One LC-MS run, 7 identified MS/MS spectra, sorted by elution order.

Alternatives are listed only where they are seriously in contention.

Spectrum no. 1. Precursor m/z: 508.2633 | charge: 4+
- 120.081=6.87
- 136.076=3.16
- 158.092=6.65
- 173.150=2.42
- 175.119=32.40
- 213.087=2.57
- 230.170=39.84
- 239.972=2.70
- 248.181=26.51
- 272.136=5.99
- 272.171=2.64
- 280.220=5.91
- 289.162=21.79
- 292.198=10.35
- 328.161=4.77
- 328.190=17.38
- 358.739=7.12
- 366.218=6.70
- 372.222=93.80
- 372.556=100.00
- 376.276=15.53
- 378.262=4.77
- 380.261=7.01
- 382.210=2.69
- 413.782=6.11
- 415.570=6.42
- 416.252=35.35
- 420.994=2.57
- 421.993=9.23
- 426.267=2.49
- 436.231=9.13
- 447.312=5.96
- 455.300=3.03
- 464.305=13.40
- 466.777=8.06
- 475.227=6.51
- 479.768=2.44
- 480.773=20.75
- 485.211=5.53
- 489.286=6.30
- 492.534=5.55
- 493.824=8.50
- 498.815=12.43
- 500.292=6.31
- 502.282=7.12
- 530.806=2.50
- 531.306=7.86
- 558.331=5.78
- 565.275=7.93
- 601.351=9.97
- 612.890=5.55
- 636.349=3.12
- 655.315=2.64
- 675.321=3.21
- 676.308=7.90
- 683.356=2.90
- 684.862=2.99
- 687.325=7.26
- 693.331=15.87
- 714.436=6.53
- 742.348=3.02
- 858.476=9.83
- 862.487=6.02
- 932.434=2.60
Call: [TMT6plex]-EK[TMT6plex]DEM[Oxidation]VEQEFNR isolated at M+2 - 90%
Fragment matches:
m/z 120.081: Imm-F
m/z 158.092: y1-NH3
m/z 175.119: y1
m/z 230.170: cleaved tag
m/z 272.136: y2-NH3
m/z 289.162: y2
m/z 358.739: b2(2+)
m/z 416.252: b3(2+)
m/z 436.231: y3
m/z 480.773: b4(2+)
m/z 565.275: y4
m/z 675.321: y5-H2O
m/z 676.308: y5-NH3
m/z 693.331: y5

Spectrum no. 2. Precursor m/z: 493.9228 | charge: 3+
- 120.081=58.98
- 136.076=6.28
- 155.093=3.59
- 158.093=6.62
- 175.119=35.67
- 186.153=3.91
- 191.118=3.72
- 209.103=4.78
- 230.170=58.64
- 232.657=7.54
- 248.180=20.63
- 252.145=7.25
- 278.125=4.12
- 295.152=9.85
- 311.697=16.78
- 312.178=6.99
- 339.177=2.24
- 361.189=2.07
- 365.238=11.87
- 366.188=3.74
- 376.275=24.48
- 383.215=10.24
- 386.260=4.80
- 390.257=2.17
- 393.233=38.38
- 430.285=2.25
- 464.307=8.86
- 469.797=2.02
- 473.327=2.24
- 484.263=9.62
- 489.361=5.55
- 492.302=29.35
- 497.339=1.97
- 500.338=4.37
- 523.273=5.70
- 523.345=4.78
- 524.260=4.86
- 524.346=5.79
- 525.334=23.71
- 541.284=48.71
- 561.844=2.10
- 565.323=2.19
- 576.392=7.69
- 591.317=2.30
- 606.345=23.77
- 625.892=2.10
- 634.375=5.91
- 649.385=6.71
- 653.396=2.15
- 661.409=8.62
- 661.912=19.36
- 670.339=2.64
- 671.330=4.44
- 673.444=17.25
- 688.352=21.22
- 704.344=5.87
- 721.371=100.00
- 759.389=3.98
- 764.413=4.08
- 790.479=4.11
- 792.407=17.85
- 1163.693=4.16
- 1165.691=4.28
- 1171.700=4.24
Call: [TMT6plex]-YVNDAFGTAHR - 99%
Fragment matches:
m/z 120.081: Imm-F
m/z 136.076: Imm-Y
m/z 158.093: y1-NH3
m/z 175.119: y1
m/z 209.103: internal AH
m/z 230.170: cleaved tag
m/z 295.152: y2-NH3
m/z 312.178: y2
m/z 365.238: a1
m/z 366.188: y3-NH3
m/z 383.215: y3
m/z 393.233: b1
m/z 464.307: a2
m/z 484.263: y4
m/z 492.302: b2
m/z 523.273: y5-H2O
m/z 524.260: y5-NH3
m/z 541.284: y5
m/z 606.345: b3
m/z 670.339: y6-H2O
m/z 671.330: y6-NH3
m/z 688.352: y6
m/z 704.344: b4-NH3
m/z 721.371: b4
m/z 759.389: y7
m/z 764.413: a5
m/z 792.407: b5

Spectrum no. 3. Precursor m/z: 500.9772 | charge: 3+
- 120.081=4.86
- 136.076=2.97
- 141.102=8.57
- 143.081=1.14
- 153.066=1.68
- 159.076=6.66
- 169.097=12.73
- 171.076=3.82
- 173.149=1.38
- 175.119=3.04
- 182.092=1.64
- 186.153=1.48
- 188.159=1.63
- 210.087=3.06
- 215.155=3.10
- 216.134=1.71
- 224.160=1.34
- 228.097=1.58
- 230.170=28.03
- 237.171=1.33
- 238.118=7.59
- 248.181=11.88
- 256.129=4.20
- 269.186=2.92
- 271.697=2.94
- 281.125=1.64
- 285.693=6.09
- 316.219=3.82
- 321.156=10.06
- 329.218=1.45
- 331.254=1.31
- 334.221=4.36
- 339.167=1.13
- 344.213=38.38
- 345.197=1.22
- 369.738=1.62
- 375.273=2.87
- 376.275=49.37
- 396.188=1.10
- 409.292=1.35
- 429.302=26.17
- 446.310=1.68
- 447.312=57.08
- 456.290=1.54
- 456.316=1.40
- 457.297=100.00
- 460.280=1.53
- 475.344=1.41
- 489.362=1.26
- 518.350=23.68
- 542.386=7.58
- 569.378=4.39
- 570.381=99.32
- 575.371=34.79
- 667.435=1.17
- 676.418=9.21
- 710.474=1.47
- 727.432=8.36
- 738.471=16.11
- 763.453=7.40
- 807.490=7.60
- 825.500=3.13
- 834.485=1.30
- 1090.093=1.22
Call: [TMT6plex]-NIIPASTGAAK[TMT6plex] - 99%
Fragment matches:
m/z 141.102: internal PA-CO
m/z 143.081: internal AA
m/z 159.076: internal AS
m/z 169.097: internal PA
m/z 224.160: y2(2+)
m/z 230.170: cleaved tag
m/z 238.118: internal PAS-H2O
m/z 256.129: internal PAS
m/z 316.219: a1
m/z 344.213: b1
m/z 376.275: y1
m/z 429.302: a2
m/z 447.312: y2
m/z 457.297: b2
m/z 518.350: y3
m/z 542.386: a3
m/z 570.381: b3
m/z 575.371: y4
m/z 667.435: b4
m/z 676.418: y5
m/z 710.474: a5
m/z 738.471: b5
m/z 763.453: y6
m/z 807.490: b6-H2O
m/z 825.500: b6
m/z 834.485: y7

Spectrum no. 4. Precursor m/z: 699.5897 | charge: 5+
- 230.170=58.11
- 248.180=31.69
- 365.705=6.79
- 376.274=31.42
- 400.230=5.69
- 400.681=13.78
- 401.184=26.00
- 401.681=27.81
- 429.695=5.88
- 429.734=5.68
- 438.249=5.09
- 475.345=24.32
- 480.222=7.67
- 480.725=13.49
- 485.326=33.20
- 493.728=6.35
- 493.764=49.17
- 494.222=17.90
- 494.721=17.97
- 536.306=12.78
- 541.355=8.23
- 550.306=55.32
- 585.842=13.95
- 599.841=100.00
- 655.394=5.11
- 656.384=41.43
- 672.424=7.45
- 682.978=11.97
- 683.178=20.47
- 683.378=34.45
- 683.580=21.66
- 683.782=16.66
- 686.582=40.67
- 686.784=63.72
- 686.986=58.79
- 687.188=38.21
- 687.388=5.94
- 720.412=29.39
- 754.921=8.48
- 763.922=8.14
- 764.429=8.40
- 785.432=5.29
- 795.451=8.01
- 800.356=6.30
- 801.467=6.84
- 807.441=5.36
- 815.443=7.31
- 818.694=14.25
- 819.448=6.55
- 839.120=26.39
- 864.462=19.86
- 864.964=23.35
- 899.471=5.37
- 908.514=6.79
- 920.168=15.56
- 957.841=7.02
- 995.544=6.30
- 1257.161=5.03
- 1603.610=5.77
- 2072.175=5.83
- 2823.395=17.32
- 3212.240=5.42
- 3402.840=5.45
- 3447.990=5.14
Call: [TMT6plex]-GTGREQQIVIQSSGGLSK[TMT6plex]DDIENM[Oxidation]VK[TMT6plex] isolated at M+1 - 85%
Fragment matches:
m/z 230.170: cleaved tag
m/z 365.705: b5(2+)
m/z 376.274: y1
m/z 429.734: b6(2+)
m/z 475.345: y2
m/z 493.764: b7(2+)
m/z 550.306: b8(2+)
m/z 599.841: b9(2+)
m/z 656.384: b10(2+)
m/z 672.424: y4-CH4SO
m/z 686.582: parent-CH4SO(5+)
m/z 686.784: parent-CH4SO(5+)+i
m/z 686.986: parent-CH4SO(5+)+2i
m/z 687.188: parent-CH4SO(5+)+3i
m/z 720.412: b11(2+)
m/z 754.921: b12-H2O(2+)
m/z 763.922: b12(2+)
m/z 764.429: b12(2+)+i
m/z 801.467: y5-CH4SO
m/z 807.441: b13(2+)
m/z 839.120: b20(3+)
m/z 864.462: b15(2+)
m/z 864.964: b15(2+)+i
m/z 957.841: b23(3+)

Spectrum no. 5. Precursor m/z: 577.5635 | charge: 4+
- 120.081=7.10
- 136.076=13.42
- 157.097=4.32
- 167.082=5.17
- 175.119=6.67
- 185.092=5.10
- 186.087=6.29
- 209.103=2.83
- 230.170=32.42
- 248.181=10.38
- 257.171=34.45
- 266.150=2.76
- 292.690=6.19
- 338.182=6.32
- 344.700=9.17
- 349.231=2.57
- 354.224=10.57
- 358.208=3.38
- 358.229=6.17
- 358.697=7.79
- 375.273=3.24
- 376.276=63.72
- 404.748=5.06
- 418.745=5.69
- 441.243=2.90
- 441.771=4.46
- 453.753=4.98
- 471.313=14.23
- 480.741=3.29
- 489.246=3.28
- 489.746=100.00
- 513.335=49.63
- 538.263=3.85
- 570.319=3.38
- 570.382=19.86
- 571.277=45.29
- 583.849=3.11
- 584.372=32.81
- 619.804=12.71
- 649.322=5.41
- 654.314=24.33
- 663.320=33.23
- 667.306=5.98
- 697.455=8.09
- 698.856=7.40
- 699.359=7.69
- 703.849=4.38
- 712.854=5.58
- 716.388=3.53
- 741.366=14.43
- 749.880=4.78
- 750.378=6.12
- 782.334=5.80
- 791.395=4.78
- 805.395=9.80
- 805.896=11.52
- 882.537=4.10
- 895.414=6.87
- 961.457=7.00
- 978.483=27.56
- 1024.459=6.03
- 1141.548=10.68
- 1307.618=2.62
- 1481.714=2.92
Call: [TMT6plex]-RSNEFDYPSVGQLAHK[TMT6plex] isolated at M+1 - 99%
Fragment matches:
m/z 120.081: Imm-F
m/z 136.076: Imm-Y
m/z 157.097: internal VG
m/z 167.082: internal PS-H2O
m/z 185.092: internal PS
m/z 186.087: internal GQ
m/z 209.103: internal AH
m/z 230.170: cleaved tag
m/z 257.171: y2(2+)
m/z 292.690: y3(2+)
m/z 349.231: y4(2+)
m/z 358.697: b4(2+)
m/z 376.276: y1
m/z 404.748: y5-NH3(2+)
m/z 441.771: y6(2+)
m/z 480.741: b6-H2O(2+)
m/z 489.746: b6(2+)
m/z 513.335: y2
m/z 570.319: b3-NH3
m/z 571.277: b7(2+)
m/z 584.372: y3
m/z 619.804: b8(2+)
m/z 654.314: b9-H2O(2+)
m/z 663.320: b9(2+)
m/z 697.455: y4
m/z 699.359: b4-NH3
m/z 703.849: b10-H2O(2+)
m/z 712.854: b10(2+)
m/z 716.388: b4
m/z 741.366: b11(2+)
m/z 805.395: b12(2+)
m/z 805.896: b12(2+)+i
m/z 882.537: y6
m/z 961.457: b6-NH3
m/z 978.483: b6
m/z 1141.548: b7
m/z 1307.618: b9-H2O
m/z 1481.714: b11

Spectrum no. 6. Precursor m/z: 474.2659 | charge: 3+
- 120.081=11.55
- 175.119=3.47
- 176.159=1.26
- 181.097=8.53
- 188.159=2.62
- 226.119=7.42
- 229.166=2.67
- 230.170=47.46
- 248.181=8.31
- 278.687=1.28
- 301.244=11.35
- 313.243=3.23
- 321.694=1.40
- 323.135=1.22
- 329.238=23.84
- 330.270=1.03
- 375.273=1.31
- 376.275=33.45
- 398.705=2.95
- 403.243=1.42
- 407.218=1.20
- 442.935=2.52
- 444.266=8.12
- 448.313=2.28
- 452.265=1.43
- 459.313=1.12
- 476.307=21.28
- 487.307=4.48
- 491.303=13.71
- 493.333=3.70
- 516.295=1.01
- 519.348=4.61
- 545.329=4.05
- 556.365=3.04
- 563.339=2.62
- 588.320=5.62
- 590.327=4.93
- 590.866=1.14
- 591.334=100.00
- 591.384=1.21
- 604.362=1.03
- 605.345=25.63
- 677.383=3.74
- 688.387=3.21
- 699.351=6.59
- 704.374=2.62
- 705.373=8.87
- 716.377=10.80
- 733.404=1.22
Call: [TMT6plex]-VFDPQNDK[TMT6plex] - 99%
Fragment matches:
m/z 120.081: Imm-F
m/z 226.119: internal PQ
m/z 230.170: cleaved tag
m/z 301.244: a1
m/z 329.238: b1
m/z 376.275: y1
m/z 407.218: y5-NH3(2+)
m/z 448.313: a2
m/z 476.307: b2
m/z 491.303: y2
m/z 563.339: a3
m/z 588.320: y3-NH3
m/z 591.334: b3
m/z 605.345: y3
m/z 688.387: b4
m/z 716.377: y4-NH3
m/z 733.404: y4

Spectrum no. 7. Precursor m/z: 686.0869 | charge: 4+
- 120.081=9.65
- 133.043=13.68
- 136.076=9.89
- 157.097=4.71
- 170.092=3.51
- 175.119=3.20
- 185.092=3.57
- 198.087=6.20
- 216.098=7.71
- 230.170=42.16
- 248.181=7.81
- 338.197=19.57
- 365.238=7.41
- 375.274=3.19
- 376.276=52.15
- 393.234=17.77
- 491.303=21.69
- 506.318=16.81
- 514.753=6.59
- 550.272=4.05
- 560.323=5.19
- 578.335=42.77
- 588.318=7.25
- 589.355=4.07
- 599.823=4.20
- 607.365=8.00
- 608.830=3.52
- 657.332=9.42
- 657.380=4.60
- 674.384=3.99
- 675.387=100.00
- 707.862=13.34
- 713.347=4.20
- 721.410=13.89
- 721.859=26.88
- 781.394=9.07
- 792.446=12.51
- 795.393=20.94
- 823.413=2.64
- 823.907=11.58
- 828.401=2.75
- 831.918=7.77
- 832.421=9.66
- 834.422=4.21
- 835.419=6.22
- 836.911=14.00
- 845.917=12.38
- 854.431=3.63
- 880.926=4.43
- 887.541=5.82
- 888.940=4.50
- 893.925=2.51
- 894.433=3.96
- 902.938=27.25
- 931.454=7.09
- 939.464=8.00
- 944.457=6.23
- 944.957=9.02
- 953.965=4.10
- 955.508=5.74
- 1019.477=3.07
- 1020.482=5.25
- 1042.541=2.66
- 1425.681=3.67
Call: [TMT6plex]-YLTNAYSRDEFTNTC[Carbamidomethyl]PSDK[TMT6plex] isolated at M+1 - 98%
Fragment matches:
m/z 120.081: Imm-F
m/z 133.043: Imm-C(cam)
m/z 136.076: Imm-Y
m/z 157.097: internal PS-CO
m/z 185.092: internal PS
m/z 198.087: internal TN-H2O
m/z 216.098: internal TN
m/z 230.170: cleaved tag
m/z 338.197: y4(2+)
m/z 365.238: a1
m/z 376.276: y1
m/z 393.234: b1
m/z 491.303: y2
m/z 506.318: b2
m/z 560.323: y3-H2O
m/z 578.335: y3
m/z 589.355: b3-H2O
m/z 599.823: b8(2+)
m/z 607.365: b3
m/z 657.332: b9(2+)
m/z 657.380: y4-H2O
m/z 675.387: y4
m/z 713.347: b10-NH3(2+)
m/z 721.410: b4
m/z 721.859: b10(2+)
m/z 792.446: b5
m/z 795.393: b11(2+)
m/z 835.419: y5
m/z 836.911: b12-H2O(2+)
m/z 845.917: b12(2+)
m/z 893.925: b13-H2O(2+)
m/z 894.433: b13-NH3(2+)
m/z 902.938: b13(2+)
m/z 944.457: b14-H2O(2+)
m/z 944.957: b14-NH3(2+)
m/z 955.508: b6
m/z 1042.541: b7
m/z 1425.681: b10-NH3

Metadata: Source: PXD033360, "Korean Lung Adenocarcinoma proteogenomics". Material from Homo sapiens was analysed. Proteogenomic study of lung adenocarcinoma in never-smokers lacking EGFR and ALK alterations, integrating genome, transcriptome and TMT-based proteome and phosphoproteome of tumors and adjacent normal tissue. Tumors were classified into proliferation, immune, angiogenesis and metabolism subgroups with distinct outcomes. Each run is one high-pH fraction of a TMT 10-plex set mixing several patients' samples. Sample details: material: lung tissue; clinical group: never-smoker lung adenocarcinoma without EGFR or ALK alteration; extract: tryptic peptides, high-pH reversed-phase fraction, global proteome; fraction: 17. The protease here was trypsin. Run on Q Exactive, fragmented with HCD.